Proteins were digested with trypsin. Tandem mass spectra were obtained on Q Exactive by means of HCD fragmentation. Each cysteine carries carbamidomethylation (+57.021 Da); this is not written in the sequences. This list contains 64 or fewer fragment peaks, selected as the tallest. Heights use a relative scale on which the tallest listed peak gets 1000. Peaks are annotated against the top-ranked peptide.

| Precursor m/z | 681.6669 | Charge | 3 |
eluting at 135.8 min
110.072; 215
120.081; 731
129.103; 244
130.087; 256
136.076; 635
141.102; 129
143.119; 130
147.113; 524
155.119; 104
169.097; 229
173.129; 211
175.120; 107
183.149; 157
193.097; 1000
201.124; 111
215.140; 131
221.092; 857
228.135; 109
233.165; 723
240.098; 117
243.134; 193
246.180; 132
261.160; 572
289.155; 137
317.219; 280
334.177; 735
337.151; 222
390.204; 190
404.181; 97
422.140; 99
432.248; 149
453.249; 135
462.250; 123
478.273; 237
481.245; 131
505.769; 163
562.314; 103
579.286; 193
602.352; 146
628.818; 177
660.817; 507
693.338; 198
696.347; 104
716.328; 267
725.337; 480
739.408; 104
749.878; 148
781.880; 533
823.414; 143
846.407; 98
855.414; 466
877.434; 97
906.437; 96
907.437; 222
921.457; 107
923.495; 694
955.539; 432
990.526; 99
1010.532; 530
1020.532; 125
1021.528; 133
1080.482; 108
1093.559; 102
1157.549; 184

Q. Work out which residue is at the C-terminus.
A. K = lysine.

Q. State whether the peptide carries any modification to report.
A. Yep: oxidation on M8.

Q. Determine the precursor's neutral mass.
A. (m/z − 1.00728) × 3 = 2041.979 Da.

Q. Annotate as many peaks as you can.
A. 110.072: immonium H, 120.081: immonium F, 129.103: y1-H2O, 130.087: y1-NH3, 136.076: immonium Y, 147.113: y1, 193.097: a2, 215.140: internal LE-CO, 221.092: b2, 233.165: internal IF-CO, 243.134: internal LE, 246.180: y2, 261.160: internal IF, 317.219: y3, 334.177: b3, 390.204: internal FLE, 432.248: y4, 453.249: y9-H2O^2+, 462.250: y9^2+, 481.245: b4, 505.769: y10^2+, 579.286: y11^2+, 602.352: y6, 628.818: y12-CH4SO^2+, 660.817: y12^2+, 693.338: y13-CH4SO^2+, 716.328: y13-H2O^2+, 725.337: y13^2+, 739.408: y7, 749.878: y14-CH4SO^2+, 781.880: y14^2+, 823.414: y15-CH4SO^2+, 846.407: y15-H2O^2+, 855.414: y15^2+, 923.495: y9, 1010.532: y10, 1093.559: y11-CH4SO

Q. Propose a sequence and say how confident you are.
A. GYIFLEYM[Oxidation]SPSHAVDAVK [0.99]

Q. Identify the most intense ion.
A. At m/z 193.097: a2, corresponding to the first 2 residues (GY), charge 1+, minus CO.

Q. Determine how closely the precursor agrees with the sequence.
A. The calculated m/z equals 681.6679; accordingly, the error equals -1.5 ppm.

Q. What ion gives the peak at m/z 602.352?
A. m/z 602.352 is identified as y6, representing the last 6 residues (AVDAVK), charge 1+.